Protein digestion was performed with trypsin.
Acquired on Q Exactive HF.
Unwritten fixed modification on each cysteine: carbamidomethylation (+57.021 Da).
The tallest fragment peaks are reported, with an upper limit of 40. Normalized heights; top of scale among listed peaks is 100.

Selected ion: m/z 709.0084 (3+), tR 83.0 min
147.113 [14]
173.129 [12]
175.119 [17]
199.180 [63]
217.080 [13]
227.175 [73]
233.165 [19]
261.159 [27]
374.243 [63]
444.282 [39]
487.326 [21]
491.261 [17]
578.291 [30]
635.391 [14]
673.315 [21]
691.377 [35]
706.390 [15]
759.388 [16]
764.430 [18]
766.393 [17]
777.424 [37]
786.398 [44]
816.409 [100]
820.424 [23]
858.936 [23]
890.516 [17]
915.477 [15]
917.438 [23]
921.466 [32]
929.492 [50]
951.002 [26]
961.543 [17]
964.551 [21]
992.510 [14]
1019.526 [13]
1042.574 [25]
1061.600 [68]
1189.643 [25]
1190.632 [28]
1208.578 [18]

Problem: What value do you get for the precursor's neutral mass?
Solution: The calculation (m/z − 1.00728) × 3 returns 2124.003 Da.

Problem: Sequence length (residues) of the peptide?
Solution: Length: 19 residues.

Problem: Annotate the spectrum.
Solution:
  147.113 y1
  491.261 y4
  578.291 y5
  691.377 y6
  820.424 y7
  921.466 y8
  992.510 y9
  1208.578 y11
  673.315 b6
  786.398 b7
  917.438 b8

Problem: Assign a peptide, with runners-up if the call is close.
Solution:
  KSDIDNLMSEATELSSWAK	almost certain
Probable second peptide in the scan: ILFLLGADEPSIK, charge 2, m/z 708.41; its peaks: b2 227.175, b3 374.243, y4 444.282, b4 487.326, y7 759.388, y8 816.409, y9 929.492, y10 1042.574, y11 1189.643